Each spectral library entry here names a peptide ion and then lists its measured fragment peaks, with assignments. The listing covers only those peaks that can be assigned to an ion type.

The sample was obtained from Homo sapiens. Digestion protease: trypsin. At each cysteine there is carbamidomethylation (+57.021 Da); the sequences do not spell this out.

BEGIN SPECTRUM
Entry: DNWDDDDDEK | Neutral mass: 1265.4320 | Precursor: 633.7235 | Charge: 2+
Mass;intensity;Ion
391.180;663;y_3
399.126;3125;b_3-NH3
416.160;630;b_3
506.214;1044;y_4
621.245;735;y_5
625.208;1432;parent-NH3++
629.179;774;b_5-NH3
736.261;8241;y_6
851.291;9999;y_7
991.309;880;b_8
1037.360;755;y_8
END SPECTRUM
How sure: almost certain